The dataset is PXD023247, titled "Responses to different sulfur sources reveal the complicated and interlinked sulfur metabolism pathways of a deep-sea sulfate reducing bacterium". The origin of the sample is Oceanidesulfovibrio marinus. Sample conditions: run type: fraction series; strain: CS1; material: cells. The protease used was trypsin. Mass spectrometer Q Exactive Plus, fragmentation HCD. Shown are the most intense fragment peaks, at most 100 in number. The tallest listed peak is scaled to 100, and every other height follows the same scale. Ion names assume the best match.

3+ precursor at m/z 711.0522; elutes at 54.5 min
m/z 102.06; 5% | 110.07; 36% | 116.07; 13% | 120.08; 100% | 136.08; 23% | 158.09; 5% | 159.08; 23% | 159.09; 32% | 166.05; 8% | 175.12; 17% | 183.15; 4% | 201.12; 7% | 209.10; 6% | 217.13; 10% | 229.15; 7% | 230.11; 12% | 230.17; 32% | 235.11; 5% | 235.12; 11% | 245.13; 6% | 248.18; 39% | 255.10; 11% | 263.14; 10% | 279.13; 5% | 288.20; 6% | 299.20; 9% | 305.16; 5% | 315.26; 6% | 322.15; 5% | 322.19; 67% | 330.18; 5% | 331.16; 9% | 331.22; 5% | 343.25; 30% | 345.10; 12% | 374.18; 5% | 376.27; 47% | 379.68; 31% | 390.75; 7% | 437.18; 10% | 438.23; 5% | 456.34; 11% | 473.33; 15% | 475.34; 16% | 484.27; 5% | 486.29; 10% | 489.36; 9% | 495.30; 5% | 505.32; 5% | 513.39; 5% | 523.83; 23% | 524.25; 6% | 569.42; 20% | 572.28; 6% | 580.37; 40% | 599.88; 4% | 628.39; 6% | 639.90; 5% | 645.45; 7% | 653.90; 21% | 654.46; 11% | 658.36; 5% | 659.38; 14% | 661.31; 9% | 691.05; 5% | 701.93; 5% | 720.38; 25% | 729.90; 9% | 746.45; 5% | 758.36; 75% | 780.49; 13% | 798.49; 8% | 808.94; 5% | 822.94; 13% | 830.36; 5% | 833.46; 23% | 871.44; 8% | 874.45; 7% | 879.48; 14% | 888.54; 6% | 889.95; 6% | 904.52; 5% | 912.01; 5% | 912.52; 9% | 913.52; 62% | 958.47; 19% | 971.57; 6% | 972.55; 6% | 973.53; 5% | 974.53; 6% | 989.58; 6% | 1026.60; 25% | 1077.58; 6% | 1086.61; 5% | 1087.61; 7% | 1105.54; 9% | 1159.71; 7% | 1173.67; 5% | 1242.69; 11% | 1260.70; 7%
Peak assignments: y1 +R 175.12; y2 +F 322.19; y4 +SD 524.25; y5 +H 661.31; y5^2 331.16; y6 +P 758.36; y6^2 379.68; y7 +L 871.44; y8 +S 958.47; y9 +F 1105.54; b1 +(+229.16)-I 343.25; b2 +L 456.34; b3 +I 569.42; b6 +GGN(+0.98) 798.49; b7 +D 913.52; b8 +L 1026.60; b9 +F 1173.67; b10 +S 1260.70; y1-NH3 158.09; y2-NH3 305.16; y5-H2O^2 322.15; b10-H2O 1242.69; a1 315.26; int. SL 201.12; int. FS 235.11; int. PH 235.12; int. GGN(+0.98)D 345.10; int. PHSD 437.18; Imm-H 110.07; Imm-F 120.08; intact tag 230.17
Proposed peptides:
  (+229.16)-ILIGGN(+0.98)DLFSLPHSDFR - very likely
Explained intensity: 48%; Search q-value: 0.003; Order not fixed by the main ion series: G4-N6, S14-D15